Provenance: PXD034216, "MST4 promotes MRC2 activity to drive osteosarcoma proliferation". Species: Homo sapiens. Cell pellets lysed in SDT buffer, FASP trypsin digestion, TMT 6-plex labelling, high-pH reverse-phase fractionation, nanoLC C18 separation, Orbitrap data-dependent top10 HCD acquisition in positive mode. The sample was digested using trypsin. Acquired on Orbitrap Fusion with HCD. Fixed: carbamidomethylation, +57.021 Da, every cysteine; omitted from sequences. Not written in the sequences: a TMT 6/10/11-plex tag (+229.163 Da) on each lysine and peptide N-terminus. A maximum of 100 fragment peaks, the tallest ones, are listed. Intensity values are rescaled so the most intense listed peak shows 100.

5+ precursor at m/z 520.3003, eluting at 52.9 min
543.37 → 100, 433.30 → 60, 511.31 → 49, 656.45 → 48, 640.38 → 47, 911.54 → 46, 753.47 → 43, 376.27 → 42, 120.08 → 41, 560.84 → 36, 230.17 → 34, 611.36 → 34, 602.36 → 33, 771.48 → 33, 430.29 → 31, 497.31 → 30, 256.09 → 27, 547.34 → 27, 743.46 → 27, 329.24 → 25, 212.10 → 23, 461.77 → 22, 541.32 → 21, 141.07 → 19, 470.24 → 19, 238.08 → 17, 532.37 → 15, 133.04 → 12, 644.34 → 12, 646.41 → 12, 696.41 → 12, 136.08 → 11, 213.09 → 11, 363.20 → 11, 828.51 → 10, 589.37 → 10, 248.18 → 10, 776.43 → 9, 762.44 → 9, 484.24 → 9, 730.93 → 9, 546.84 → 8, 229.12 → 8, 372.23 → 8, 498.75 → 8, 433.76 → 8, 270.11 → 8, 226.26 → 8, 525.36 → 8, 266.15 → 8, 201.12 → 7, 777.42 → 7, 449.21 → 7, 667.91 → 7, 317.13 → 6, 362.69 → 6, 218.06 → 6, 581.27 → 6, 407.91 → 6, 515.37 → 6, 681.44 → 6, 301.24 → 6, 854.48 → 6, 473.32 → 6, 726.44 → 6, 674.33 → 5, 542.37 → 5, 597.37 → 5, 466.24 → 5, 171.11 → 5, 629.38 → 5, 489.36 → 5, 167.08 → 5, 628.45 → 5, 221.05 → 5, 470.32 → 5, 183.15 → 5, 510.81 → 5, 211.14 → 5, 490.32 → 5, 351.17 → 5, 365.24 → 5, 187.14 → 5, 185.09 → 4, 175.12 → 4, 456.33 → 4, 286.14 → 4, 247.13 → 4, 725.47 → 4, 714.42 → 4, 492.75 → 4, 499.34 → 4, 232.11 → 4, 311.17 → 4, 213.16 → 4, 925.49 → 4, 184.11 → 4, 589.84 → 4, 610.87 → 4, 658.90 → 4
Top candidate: YKDGVVTIGCVGFPNVGK [99%]
Chemical formula: C110[13C]12H196N25[15N]3O31S | Monoisotopic mass: 2596.4656 Da | Precursor error: -0.2 ppm | Taxon: Homo sapiens | Precursor neutral mass: 2596.465 Da | Residues whose order the peaks leave open: Y1-G4, V11-G12
Identified fragments:
y2+: 433.30
b5++: 511.31
y1+: 376.27
immonium F: 120.08
b6++: 560.84
cleaved tag: 230.17
b7++: 611.36
b7-H2O++: 602.36
y5+: 743.46
b4++: 461.77
y3+: 532.37
immonium C(cam): 133.04
y4+: 646.41
b9++: 696.41
immonium Y: 136.08
b10++: 776.43
y5++: 372.23
b8++: 667.91
internal GCV: 317.13
b12++: 854.48
y5-NH3+: 726.44
y4-NH3+: 629.38
a1+: 365.24
internal PNV: 311.17
b8-H2O++: 658.90